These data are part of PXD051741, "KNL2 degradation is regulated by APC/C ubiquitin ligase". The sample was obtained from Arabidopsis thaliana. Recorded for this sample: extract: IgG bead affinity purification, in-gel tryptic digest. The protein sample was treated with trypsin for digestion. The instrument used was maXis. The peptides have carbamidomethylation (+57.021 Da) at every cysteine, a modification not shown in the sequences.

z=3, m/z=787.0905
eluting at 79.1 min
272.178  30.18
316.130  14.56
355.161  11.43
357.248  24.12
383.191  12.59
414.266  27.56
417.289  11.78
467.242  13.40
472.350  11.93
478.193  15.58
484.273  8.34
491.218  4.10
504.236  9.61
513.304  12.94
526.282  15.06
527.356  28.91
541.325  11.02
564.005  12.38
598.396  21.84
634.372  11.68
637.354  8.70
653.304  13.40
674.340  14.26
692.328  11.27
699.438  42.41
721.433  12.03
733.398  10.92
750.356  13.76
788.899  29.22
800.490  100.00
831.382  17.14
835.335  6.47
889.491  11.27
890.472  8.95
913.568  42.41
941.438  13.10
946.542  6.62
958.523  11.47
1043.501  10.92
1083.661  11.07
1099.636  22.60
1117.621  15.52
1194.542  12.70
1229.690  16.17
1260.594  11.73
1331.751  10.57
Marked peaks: [(316.130, "internal EW"), (357.248, "y3"), (414.266, "y4"), (478.193, "b4"), (526.282, "internal PLDVT"), (527.356, "y5"), (541.325, "y10-18^2"), (598.396, "y6"), (699.438, "y7"), (800.490, "y8"), (913.568, "y9"), (1099.636, "y10"), (1260.594, "b11")]
Possible identities:
- SDQFKPLDVTEWLTTALGPLK (confidence 90%)
Modified residues: none; Formula: C109H171N25O33; Monoisotopic mass: 2358.2471 Da; Matched intensity: 48%; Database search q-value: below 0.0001; Order not shown by the fragments: S1-F4, K5-E11, P19-K21